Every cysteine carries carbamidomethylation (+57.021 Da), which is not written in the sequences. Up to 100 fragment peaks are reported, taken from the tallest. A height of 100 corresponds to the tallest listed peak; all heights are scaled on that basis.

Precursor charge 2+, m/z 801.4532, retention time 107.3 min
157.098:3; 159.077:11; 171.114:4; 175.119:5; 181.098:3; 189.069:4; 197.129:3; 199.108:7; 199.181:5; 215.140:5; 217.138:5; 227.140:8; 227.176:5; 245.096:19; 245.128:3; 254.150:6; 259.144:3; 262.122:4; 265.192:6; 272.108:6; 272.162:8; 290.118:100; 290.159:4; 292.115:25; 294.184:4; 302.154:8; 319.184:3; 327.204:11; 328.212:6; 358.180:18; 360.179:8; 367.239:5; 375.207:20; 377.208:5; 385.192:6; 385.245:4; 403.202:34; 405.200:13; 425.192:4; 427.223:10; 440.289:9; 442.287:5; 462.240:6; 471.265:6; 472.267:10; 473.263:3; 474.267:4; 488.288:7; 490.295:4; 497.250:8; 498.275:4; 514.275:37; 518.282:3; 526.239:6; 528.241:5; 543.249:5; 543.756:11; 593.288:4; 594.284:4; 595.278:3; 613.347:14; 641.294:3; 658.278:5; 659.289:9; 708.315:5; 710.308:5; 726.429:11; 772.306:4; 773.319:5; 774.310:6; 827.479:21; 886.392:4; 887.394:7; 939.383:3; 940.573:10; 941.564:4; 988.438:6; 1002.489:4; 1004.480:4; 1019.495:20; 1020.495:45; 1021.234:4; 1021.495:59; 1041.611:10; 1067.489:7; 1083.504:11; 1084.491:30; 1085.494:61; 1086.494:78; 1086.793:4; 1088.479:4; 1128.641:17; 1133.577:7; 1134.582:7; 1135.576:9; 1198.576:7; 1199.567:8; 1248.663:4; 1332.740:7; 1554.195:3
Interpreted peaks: 157.098 -> b(2), 175.119 -> y(1), 327.204 -> b(4), 474.267 -> b(5), 497.250 -> y(4)-NH3, 514.275 -> y(4), 613.347 -> y(5), 726.429 -> y(6), 827.479 -> y(7), 940.573 -> y(8), 1041.611 -> y(9), 1128.641 -> y(10), 1332.740 -> y(12)
Candidate sequences:
1) GVLGFSTLTLVPNQR (strong)
PTMs: none; Calculated monoisotopic mass: 1600.8937 Da; Error: -1.2 ppm; Matched intensity: 14%; Backbone bonds with an ion: 11 of 14; Precursor neutral mass: 1600.892 Da; Residues whose order the peaks leave open: G1-V2, P12-Q14
Apparently also in the isolation window: TGMLLPTLDMTMM(ox)K [z=2] - 159.077 -> b(2), 290.118 -> b(3), 403.202 -> b(4), 425.192 -> y(3), 526.239 -> y(4), 772.306 -> y(6)

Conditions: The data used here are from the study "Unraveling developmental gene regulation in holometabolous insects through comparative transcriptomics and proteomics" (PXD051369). The sample under study is from Bombyx mori. Experimental condition: material: whole animal; time: pupa, day 3 post-pupation; stage: pupa. The proteins were cleaved with trypsin. Instrument: Orbitrap Exploris 480, HCD.